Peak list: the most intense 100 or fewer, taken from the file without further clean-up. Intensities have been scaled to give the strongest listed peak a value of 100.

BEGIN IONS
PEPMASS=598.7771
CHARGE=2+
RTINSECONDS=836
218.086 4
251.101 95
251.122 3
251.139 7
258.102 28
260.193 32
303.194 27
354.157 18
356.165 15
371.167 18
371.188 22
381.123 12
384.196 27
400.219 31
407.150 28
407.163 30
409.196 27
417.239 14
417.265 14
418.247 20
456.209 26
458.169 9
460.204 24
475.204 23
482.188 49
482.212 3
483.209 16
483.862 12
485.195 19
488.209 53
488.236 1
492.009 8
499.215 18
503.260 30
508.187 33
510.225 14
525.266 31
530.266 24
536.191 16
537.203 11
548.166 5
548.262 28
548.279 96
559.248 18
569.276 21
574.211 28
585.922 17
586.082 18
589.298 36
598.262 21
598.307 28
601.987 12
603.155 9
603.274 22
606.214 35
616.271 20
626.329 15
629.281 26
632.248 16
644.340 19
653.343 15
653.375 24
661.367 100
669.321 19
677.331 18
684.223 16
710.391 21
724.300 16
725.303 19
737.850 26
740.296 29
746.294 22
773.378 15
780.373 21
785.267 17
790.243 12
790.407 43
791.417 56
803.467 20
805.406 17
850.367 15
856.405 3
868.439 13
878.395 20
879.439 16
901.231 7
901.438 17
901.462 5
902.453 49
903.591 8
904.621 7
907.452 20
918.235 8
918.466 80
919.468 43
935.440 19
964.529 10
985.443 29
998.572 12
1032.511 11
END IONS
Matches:
* DYQELMNVK[+57.0215] | tentative, 45%
Observed mass: 1195.540 Da
Interpreted peaks: y5 661.367 | y4 548.279 | a2 251.101 | y7 918.466 | int. ELMN 488.209 | y6 790.407 | y7 13C 919.468 | y3-17 400.219 | b3 407.150 | y2 303.194 | y4-18 530.266 | int. QEL 371.188 | y5-17 644.340 | y7-17 901.438 | b4 536.191 | b5-17 632.248 | y6-17 773.378 | y3 417.239

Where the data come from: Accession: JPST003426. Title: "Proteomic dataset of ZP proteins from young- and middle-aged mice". Organism(s): Mus musculus. Experimental condition: material: zona pellucida from MII oocytes. Protease: trypsin.